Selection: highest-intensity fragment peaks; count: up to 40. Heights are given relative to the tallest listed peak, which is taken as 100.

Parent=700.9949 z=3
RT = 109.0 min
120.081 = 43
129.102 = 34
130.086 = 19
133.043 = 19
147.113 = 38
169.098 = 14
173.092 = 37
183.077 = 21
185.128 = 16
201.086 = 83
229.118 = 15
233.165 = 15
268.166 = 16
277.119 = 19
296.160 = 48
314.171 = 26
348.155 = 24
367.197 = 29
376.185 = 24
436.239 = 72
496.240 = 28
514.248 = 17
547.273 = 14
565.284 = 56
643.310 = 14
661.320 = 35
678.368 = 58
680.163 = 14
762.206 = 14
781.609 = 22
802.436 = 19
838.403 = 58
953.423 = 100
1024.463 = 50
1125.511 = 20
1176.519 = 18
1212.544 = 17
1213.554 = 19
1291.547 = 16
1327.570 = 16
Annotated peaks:
m/z 120.081: Imm-F
m/z 129.102: y1-H2O
m/z 130.086: y1-NH3
m/z 133.043: Imm-C(cam)
m/z 147.113: y1
m/z 173.092: a2
m/z 183.077: b2-H2O
m/z 185.128: int. AL
m/z 201.086: b2
m/z 229.118: int. LD
m/z 277.119: int. EF
m/z 296.160: b3-H2O
m/z 314.171: b3
m/z 348.155: int. AEF
m/z 367.197: b4-H2O
m/z 376.185: int. FLD
m/z 436.239: y4
m/z 496.240: b5-H2O
m/z 514.248: b5
m/z 547.273: y5-H2O
m/z 565.284: y5
m/z 643.310: b6-H2O
m/z 661.320: b6
m/z 678.368: y6
m/z 838.403: y7
m/z 953.423: y8
m/z 1024.463: y9
m/z 1125.511: y10
m/z 1212.544: y11
m/z 1213.554: y11 iso1
m/z 1327.570: y12
Suggested sequence: EALAEFLDSTADC[+57.0215]LESTTK
Posterior probability: 99%
PTMs: carbamidomethylation on C13 | Chemical formula: C88H141N21O36S | Precursor mass error: +2.8 ppm | Intensity explained: 88% | Backbone bonds with an ion: 14 of 18 | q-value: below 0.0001 | Source protein: Protein virilizer (LOC113498227, A0A7E5W057) | Species: Trichoplusia ni | Observed mass: 2099.963 Da | Residues the ladder does not order: E1-A2, A4-E5, S16-T18

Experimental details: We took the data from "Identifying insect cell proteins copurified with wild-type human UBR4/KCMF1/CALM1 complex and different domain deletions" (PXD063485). Sample from Trichoplusia ni. Conditions of this sample: strain: High Five cells; material: purified recombinant human UBR4/KCMF1/CALM1 complex with copurified insect proteins; extract: HisTrap affinity and size-exclusion purification. Enzyme used for proteolysis: trypsin. MS2 spectra: HCD, acquired on Orbitrap Exploris 480.